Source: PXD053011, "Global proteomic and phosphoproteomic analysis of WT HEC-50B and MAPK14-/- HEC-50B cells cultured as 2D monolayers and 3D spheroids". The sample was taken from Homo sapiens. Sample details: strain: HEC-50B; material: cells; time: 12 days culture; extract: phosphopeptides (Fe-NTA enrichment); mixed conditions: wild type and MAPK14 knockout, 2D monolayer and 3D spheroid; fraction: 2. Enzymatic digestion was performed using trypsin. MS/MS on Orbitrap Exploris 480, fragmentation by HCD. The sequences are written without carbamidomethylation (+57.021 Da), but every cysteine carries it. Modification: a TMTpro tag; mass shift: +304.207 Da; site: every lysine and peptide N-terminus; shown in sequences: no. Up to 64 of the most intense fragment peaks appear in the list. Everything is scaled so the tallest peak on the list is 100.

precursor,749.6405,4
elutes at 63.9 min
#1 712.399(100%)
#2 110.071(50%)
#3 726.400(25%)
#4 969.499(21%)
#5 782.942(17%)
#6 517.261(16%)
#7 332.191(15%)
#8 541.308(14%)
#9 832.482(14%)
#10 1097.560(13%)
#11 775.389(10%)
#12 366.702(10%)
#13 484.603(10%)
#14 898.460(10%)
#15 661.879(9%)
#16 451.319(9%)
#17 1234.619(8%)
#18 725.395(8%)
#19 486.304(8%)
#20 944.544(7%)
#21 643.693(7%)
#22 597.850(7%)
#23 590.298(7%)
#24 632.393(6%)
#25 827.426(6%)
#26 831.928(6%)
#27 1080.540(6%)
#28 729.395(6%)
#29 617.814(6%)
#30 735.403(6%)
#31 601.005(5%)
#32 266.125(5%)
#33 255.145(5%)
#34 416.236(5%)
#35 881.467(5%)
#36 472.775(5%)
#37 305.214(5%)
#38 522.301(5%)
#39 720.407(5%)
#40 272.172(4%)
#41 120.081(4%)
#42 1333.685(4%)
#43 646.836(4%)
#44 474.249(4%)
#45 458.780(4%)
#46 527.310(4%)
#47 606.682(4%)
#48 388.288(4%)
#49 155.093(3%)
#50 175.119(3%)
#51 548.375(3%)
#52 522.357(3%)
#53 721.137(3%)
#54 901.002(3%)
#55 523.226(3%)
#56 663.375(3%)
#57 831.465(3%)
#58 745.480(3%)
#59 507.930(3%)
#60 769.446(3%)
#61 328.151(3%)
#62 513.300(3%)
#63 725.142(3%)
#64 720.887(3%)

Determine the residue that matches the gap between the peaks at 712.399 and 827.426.
The separation is 115.027, consistent with aspartate (D) at residue mass 115.027.

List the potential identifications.
RSDS(+79.97)VIHLQEIVHQAADPETLPR
Assignment confidence: 99%

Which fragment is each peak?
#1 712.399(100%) y6
#2 110.071(50%) Imm-H
#3 726.400(25%) b10-H3PO4++
#4 969.499(21%) y9
#5 782.942(17%) b11-H3PO4++
#6 517.261(16%) b10+++
#7 332.191(15%) b3++
#8 541.308(14%) b7-H3PO4++
#9 832.482(14%) b12-H3PO4++
#10 1097.560(13%) y10
#11 775.389(10%) b10++
#12 366.702(10%) b4-H3PO4++
#13 484.603(10%) n/a
#14 898.460(10%) y8
#15 661.879(9%) b9-H3PO4++
#16 451.319(9%) n/a
#17 1234.619(8%) y11
#18 725.395(8%) precursor-H3PO4++++ 13C
#19 486.304(8%) y4
#20 944.544(7%) b6-H3PO4
#21 643.693(7%) n/a
#22 597.850(7%) b8-H3PO4++
#23 590.298(7%) b7++
#24 632.393(6%) n/a
#25 827.426(6%) y7
#26 831.928(6%) b11++
#27 1080.540(6%) y10-NH3
#28 729.395(6%) n/a
#29 617.814(6%) y11++
#30 735.403(6%) n/a
#31 601.005(5%) n/a
#32 266.125(5%) internal HQ
#33 255.145(5%) y2-NH3
#34 416.236(5%) b5-H3PO4++
#35 881.467(5%) b12++
#36 472.775(5%) b6-H3PO4++
#37 305.214(5%) cleaved tag
#38 522.301(5%) n/a
#39 720.407(5%) n/a
#40 272.172(4%) y2
#41 120.081(4%) n/a
#42 1333.685(4%) y12
#43 646.836(4%) b8++
#44 474.249(4%) b9+++
#45 458.780(4%) n/a
#46 527.310(4%) n/a
#47 606.682(4%) n/a
#48 388.288(4%) n/a
#49 155.093(3%) n/a
#50 175.119(3%) y1
#51 548.375(3%) n/a
#52 522.357(3%) n/a
#53 721.137(3%) n/a
#54 901.002(3%) b13-H3PO4++
#55 523.226(3%) n/a
#56 663.375(3%) b3
#57 831.465(3%) b5-H3PO4
#58 745.480(3%) n/a
#59 507.930(3%) n/a
#60 769.446(3%) n/a
#61 328.151(3%) internal PET
#62 513.300(3%) n/a
#63 725.142(3%) precursor-H3PO4++++
#64 720.887(3%) n/a

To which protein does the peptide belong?
Zinc finger FYVE domain-containing protein 26 (ZFYVE26, Q68DK2), residues 1739 to 1761.

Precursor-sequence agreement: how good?
Calculation gives m/z 749.6385, hence an error of +2.7 ppm.

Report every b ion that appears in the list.
b3, b7, b8, b9, b10, b11 and b12.